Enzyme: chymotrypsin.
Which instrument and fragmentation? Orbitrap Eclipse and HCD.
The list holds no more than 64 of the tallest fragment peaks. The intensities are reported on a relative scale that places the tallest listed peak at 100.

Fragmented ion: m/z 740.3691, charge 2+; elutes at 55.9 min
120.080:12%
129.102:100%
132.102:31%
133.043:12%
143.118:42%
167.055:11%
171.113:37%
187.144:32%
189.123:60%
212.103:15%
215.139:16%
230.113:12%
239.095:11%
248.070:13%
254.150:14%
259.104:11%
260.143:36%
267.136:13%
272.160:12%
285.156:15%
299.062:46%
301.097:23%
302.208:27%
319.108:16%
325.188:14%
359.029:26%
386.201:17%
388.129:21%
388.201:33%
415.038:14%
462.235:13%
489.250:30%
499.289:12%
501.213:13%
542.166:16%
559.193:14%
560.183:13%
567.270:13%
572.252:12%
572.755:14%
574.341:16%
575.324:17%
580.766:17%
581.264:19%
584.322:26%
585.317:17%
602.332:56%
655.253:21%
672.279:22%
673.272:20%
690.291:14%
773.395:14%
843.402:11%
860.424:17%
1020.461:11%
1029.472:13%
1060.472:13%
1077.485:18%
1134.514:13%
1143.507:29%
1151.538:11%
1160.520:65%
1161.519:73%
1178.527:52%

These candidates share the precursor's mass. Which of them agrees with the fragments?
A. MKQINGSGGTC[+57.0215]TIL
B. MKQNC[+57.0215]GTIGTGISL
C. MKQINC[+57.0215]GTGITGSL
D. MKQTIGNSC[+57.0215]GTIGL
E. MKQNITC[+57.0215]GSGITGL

D, i.e. MKQTIGNSC[+57.0215]GTIGL. Matched b and y ion counts: 4 for A, 3 for B, 3 for C, 12 for D and 6 for E.

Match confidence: 0.99
Peaks accounted for: 132.102: y1 | 133.043: Imm-C(cam) | 171.113: y2-H2O | 187.144: internal-TI-CO | 189.123: y2 | 212.103: internal-QT-H2O | 215.139: internal-TI | 230.113: internal-QT | 248.070: internal-SC[+57.0215] | 254.150: internal-TIG-H2O | 259.104: internal-GNS | 260.143: b2 | 272.160: internal-TIG | 285.156: internal-IGN | 301.097: internal-C[+57.0215]GT-H2O | 302.208: y3 | 319.108: internal-C[+57.0215]GT | 386.201: internal-TIGN | 388.201: b3 | 489.250: b4 | 574.341: a5 | 580.766: b11-H2O++ | 581.264: b11-H2O++ isotope | 584.322: b5-H2O | 602.332: b5 | 773.395: b7 | 843.402: b8-NH3 | 860.424: b8 | 1020.461: b9 | 1077.485: b10 | 1160.520: b11-H2O | 1161.519: b11-H2O isotope | 1178.527: b11